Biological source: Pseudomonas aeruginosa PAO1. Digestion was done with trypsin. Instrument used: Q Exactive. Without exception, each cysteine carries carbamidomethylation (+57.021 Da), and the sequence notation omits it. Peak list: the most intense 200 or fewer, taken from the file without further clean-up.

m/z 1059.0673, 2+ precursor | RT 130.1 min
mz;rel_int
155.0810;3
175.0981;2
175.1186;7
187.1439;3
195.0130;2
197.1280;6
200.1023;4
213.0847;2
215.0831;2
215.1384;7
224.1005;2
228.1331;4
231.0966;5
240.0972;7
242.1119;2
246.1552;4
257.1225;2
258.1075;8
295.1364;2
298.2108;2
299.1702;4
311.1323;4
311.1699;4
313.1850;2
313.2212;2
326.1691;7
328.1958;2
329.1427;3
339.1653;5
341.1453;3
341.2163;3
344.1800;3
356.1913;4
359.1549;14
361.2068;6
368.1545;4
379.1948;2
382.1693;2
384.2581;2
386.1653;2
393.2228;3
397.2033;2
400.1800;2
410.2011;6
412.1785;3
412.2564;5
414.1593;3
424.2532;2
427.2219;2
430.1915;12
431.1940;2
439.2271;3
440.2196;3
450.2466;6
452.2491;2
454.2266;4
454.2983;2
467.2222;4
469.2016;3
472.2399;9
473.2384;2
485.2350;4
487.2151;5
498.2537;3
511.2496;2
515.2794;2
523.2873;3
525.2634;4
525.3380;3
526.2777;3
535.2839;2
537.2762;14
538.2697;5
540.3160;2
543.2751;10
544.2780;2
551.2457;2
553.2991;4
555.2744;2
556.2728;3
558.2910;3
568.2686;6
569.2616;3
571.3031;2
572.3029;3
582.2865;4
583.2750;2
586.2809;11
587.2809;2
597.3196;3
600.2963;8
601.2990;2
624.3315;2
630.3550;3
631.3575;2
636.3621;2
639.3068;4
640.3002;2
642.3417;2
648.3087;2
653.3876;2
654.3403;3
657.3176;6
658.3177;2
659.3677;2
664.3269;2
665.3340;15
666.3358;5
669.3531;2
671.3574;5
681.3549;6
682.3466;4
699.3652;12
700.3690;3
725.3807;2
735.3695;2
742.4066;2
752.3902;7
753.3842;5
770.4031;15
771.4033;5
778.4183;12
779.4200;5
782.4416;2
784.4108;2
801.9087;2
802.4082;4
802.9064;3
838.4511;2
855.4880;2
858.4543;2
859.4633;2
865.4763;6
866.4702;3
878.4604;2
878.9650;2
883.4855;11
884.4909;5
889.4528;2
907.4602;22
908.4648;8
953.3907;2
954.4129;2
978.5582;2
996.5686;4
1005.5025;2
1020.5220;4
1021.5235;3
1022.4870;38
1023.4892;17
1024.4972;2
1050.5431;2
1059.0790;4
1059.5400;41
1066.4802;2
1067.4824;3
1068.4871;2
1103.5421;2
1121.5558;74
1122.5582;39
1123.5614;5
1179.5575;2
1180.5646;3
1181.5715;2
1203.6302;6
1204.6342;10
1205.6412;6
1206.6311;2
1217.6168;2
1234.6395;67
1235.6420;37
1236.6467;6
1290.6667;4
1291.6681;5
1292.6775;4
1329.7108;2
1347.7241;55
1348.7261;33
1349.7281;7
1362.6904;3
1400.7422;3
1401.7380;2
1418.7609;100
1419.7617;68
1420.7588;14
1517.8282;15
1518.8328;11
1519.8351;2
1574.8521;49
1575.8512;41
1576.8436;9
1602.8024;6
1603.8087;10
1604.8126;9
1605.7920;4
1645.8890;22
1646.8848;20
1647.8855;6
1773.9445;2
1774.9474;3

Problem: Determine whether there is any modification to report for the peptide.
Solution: No, nothing to report.

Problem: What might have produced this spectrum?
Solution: ITEQAGVALIVDEIQSGFAR
Chance of being right: 0.99

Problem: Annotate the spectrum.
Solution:
1418.7609 y13
1121.5558 y10
1419.7617 y13 13C
1234.6395 y11
1347.7241 y12
1574.8521 y15
1575.8512 y15 13C
1122.5582 y10 13C
1022.4870 y9
1235.6420 y11 13C
1348.7261 y12 13C
1645.8890 y16
907.4602 y8
1646.8848 y16 13C
1023.4892 y9 13C
770.4031 b8
1517.8282 y14
665.3340 y6
1420.7588 y13 13C2
359.1549 internal-TEQ
537.2762 y5
778.4183 y7
430.1915 internal-TEQA
699.3652 b7
883.4855 b9
1518.8328 y14 13C
543.2751 b5
1576.8436 y15 13C2
472.2399 b4
600.2963 b6
908.4648 y8 13C
258.1075 internal-EQ
215.1384 b2
175.1186 y1
240.0972 internal-EQ-H2O
752.3902 b8-H2O
326.1691 b3-H2O
1349.7281 y12 13C2
681.3549 b7-H2O
450.2466 y4
197.1280 b2-H2O
1236.6467 y11 13C2
1647.8855 y16 13C2
865.4763 b9-H2O
231.0966 internal-TE
1123.5614 y10 13C2
884.4909 b9 13C
771.4033 b8 13C
666.3358 y6 13C
779.4200 y7 13C
525.2634 b5-H2O
200.1023 internal-QA
246.1552 y2
582.2865 b6-H2O
356.1913 internal-QAGV
311.1323 internal-EQA-H2O
996.5686 b10
228.1331 internal-AGV
299.1702 internal-AGVA
454.2266 b4-H2O
700.3690 b7 13C
187.1439 a2
341.2163 internal-GVAL
1774.9474 y17 13C
341.1453 internal-TEQ-H2O
329.1427 internal-EQA
572.3029 a6
393.2228 y3
344.1800 b3
1400.7422 y13-H2O
1024.4972 y9 13C2
544.2780 b5 13C
1773.9445 y17
515.2794 a5
1519.8351 y14 13C2
213.0847 internal-TE-H2O
583.2750 b6-NH3
1050.5431 p-NH3(2+)
257.1225 internal-QAG
601.2990 b6 13C
742.4066 a8
648.3087 y6-NH3
386.1653 internal-EQAG
1401.7380 y13-H2O 13C
889.4528 y8-H2O
1329.7108 y12-H2O
855.4880 a9
431.1940 internal-TEQA 13C
1217.6168 y11-NH3
978.5582 b10-H2O
298.2108 internal-ALI
1103.5421 y10-H2O